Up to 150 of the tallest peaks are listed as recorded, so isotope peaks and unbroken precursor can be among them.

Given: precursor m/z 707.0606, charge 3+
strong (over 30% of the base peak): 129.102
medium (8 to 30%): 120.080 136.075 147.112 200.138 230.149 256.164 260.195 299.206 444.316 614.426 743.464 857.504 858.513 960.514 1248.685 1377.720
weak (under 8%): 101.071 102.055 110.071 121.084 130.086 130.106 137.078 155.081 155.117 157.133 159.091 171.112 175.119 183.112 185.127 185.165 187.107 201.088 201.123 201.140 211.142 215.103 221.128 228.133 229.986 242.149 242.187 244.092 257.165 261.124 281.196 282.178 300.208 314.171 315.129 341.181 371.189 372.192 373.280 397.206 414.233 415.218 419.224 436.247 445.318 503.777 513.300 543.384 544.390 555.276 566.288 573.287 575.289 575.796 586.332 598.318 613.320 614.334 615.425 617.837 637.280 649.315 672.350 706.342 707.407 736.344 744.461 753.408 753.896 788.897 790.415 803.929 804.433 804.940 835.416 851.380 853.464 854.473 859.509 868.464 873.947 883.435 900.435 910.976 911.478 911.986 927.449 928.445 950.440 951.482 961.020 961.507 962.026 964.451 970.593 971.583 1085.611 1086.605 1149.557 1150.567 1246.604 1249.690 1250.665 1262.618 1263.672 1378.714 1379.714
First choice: AKVDVTKEYDINEAVALLK
Match probability: 0.99
PTMs: none; Precursor mass error: +1.3 ppm; Explained intensity: 77%; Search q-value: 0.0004; Source protein: Large ribosomal subunit protein uL1 (rplA, Q9KV33); Location: 13-31; Residues whose order the peaks leave open: A1-K2
Annotation: [(102.055, "imm E"), (129.102, "y1-H2O"), (130.086, "y1-NH3"), (130.106, "y1-H2O iso1"), (136.075, "imm Y"), (137.078, "imm Y iso1"), (147.112, "y1"), (157.133, "internal-AL-CO"), (171.112, "internal-AV"), (183.112, "b2-NH3"), (185.127, "internal-AL"), (187.107, "internal-VD-CO"), (200.138, "b2"), (201.088, "internal-EA"), (201.123, "internal-VT"), (201.140, "b2 iso1"), (215.103, "internal-VD"), (228.133, "internal-IN"), (230.149, "internal-TK"), (242.149, "internal-AVA"), (242.187, "y2-H2O"), (244.092, "internal-NE"), (260.195, "y2"), (281.196, "b3-H2O"), (282.178, "b3-NH3"), (299.206, "b3"), (300.208, "b3 iso1"), (314.171, "internal-VDV"), (315.129, "internal-NEA"), (371.189, "internal-EAVA"), (372.192, "internal-EAVA iso1"), (373.280, "y3"), (397.206, "b4-NH3"), (414.233, "b4"), (415.218, "internal-VDVT"), (436.247, "b8++"), (444.316, "y4"), (445.318, "y4 iso1"), (513.300, "b5"), (543.384, "y5"), (544.390, "y5 iso1"), (566.288, "b10-H2O++"), (575.289, "b10++"), (614.426, "y6"), (615.425, "y6 iso1"), (743.464, "y7"), (744.461, "y7 iso1"), (753.408, "y13++"), (788.897, "b14++"), (803.929, "y14++"), (804.433, "y14++ iso1"), (804.940, "y14++ iso2"), (853.464, "y15++"), (857.504, "y8"), (858.513, "y8 iso1"), (859.509, "y8 iso2"), (873.947, "b16++"), (910.976, "y16++"), (911.478, "y16++ iso1"), (911.986, "y16++ iso2"), (960.514, "y17++"), (961.020, "y17++ iso1"), (970.593, "y9"), (1085.611, "y10"), (1149.557, "b10"), (1150.567, "b10 iso1"), (1248.685, "y11"), (1249.690, "y11 iso1"), (1377.720, "y12"), (1378.714, "y12 iso1"), (1379.714, "y12 iso2")]

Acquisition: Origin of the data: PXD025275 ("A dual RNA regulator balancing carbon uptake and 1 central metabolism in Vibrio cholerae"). The biological material was derived from Vibrio cholerae O1 biovar El Tor str. N16961. The sample: material: cell lysate immunoprecipitate; genotype: wild type with empty vector control; treatment: anti-FLAG pull-down; medium: LB; time: mid-log phase. Digestion: trypsin. The instrument was Q Exactive Plus, and the fragmentation method was HCD.